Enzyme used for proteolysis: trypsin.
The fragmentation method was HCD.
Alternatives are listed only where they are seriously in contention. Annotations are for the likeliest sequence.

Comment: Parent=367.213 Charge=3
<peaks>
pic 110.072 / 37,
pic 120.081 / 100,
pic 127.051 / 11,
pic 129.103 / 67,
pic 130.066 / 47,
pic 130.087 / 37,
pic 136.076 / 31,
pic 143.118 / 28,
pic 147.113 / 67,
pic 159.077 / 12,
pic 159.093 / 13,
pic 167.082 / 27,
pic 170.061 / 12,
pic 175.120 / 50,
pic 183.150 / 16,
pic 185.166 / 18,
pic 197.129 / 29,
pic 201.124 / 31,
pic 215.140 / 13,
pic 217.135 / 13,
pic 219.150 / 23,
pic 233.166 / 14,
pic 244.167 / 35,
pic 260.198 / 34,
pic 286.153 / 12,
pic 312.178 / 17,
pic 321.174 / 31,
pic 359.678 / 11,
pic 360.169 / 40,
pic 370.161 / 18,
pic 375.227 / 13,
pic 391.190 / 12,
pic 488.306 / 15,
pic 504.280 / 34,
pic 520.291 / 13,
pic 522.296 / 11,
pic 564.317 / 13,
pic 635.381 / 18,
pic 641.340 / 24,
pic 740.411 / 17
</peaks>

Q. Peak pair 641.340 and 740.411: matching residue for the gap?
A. For a gap of 99.071, the match is valine (V), with residue mass 99.068.

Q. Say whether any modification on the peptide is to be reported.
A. Modifications to report: none.

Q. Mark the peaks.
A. 175.120 -> y1 +R, 504.280 -> y4 +LSE, 641.340 -> y5 +H, 321.174 -> y5^2, 740.411 -> y6 +V, 286.153 -> y2-H2O, 233.166 -> a2, 110.072 -> imm. H, 120.081 -> imm. F

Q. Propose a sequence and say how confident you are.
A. LFVVHLSER
ID confidence: 99%